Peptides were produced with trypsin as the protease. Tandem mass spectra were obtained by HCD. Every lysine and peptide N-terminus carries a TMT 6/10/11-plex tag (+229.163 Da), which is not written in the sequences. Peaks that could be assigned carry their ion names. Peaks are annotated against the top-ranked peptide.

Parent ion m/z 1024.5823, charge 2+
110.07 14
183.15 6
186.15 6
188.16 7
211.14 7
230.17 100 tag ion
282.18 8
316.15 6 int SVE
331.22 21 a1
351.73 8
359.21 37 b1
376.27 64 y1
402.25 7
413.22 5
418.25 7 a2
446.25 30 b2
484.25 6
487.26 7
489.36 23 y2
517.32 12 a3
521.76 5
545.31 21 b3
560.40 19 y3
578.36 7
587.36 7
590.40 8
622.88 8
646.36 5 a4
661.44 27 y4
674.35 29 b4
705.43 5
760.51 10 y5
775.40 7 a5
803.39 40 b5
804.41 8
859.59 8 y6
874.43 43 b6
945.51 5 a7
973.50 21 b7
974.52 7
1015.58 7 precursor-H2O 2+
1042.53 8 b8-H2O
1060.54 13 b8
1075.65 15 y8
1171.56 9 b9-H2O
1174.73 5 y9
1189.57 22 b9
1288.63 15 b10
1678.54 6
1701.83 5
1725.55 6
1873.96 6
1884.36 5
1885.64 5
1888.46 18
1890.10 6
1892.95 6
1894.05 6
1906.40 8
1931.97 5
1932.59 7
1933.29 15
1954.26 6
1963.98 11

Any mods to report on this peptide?
No, none to report.

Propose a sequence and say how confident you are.
ESVEEAVSEVVTALK
Reliability: 0.99
Other contenders: none in contention

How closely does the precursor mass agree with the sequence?
The m/z calculates to 1024.5800, so the error is +2.2 ppm.